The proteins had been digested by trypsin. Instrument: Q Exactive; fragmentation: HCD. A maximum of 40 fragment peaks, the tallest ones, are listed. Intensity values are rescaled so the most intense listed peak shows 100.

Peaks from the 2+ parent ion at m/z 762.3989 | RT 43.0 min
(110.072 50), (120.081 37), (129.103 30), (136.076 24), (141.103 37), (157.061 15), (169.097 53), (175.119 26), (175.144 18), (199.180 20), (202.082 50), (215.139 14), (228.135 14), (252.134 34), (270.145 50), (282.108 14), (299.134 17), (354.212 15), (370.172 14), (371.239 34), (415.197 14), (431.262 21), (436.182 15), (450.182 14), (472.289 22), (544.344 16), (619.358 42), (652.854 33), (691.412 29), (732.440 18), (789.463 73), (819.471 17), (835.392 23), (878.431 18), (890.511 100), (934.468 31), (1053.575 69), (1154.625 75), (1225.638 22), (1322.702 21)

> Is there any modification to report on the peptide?
No reportable modification.

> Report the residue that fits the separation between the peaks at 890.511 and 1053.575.
Here the gap is 163.064, a match for tyrosine (Y) with its residue mass of 163.063.

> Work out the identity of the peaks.
- 120.081: imm. F
- 136.076: imm. Y
- 141.103: int PA-CO
- 169.097: int PA
- 175.119: y1
- 202.082: b2
- 252.134: int PAT-H2O
- 270.145: int PAT
- 282.108: b3-NH3
- 299.134: b3
- 354.212: y3-NH3
- 370.172: b4
- 371.239: y3
- 472.289: y4
- 619.358: y5
- 652.854: y12-H2O++
- 732.440: y6
- 789.463: y7
- 890.511: y8
- 1053.575: y9
- 1154.625: y10
- 1322.702: y12

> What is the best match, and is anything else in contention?
SNPATYTGIFTPVR - high, 99%

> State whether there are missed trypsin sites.
The peptide contains none.